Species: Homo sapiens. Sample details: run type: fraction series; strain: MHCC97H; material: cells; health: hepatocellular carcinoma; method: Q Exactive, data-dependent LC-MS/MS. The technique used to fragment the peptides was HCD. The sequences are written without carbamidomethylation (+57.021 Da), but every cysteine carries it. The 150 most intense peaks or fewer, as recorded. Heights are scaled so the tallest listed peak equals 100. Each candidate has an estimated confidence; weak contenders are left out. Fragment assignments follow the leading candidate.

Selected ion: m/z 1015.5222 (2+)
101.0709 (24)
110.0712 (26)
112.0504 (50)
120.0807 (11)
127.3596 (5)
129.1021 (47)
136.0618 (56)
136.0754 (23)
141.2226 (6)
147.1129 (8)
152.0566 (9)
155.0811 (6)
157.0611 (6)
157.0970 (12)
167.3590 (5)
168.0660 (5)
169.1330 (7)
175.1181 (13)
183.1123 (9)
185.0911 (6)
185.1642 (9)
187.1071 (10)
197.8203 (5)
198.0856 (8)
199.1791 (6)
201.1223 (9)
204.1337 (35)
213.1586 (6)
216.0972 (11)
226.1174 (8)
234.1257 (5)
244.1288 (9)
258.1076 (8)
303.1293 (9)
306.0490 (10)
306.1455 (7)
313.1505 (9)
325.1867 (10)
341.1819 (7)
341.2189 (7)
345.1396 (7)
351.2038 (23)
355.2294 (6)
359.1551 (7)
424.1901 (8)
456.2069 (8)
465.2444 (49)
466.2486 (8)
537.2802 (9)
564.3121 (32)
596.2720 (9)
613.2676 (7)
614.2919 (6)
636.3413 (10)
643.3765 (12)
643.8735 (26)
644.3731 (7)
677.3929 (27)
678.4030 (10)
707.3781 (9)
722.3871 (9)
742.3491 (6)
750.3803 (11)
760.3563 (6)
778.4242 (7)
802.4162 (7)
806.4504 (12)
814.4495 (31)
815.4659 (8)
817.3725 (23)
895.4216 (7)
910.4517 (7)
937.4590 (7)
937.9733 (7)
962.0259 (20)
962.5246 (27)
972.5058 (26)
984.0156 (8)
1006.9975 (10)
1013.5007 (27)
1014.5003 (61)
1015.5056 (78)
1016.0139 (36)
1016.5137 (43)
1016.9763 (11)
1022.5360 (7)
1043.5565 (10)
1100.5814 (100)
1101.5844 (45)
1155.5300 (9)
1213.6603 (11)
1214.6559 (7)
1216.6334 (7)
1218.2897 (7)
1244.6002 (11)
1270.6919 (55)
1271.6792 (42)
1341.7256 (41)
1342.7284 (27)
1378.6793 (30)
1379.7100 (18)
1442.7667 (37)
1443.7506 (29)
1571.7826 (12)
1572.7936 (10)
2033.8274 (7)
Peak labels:
y2	204.1337
y3	351.2038
y4	465.2444
y5	564.3121
y6	677.3929
y7	814.4495
y9	972.5058
y10	1043.5565
y11	1100.5814
y12	1213.6603
y13	1270.6919
y14	1341.7256
y15	1442.7667
y16	1571.7826
y19 2+	937.4590
b2	157.0970
b3	244.1288
b8	760.3563
b9	817.3725
y2-NH3	187.1071
b3-H2O	226.1174
b4-H2O	313.1505
b8-H2O	742.3491
a2	129.1021
precursor-NH3 2+	1006.9975
LV-CO internal	185.1642
SQ-H2O internal	198.0856
LV internal	213.1586
SQ internal	216.0972
QE internal	258.1076
SSQ internal	303.1293
SQE internal	345.1396
QET internal	359.1551
imm. Q	101.0709
imm. H	110.0712
imm. F	120.0807
y4 13C	466.2486
y11 13C	1101.5844
y12 13C	1214.6559
y14 13C	1342.7284
y16 13C	1572.7936
Candidate peptides:
- GVSSQETAGIGASAHLVNFKG, 99%
Modified residues: none; Formula: C87H140N26O30; Theoretical neutral mass: 2029.0229 Da; Intensity explained: 47%; Protein: Nicotinamide phosphoribosyltransferase (NAMPT, P43490); Residues: 197-217; Taxon: Homo sapiens; Measured neutral mass: 2029.030 Da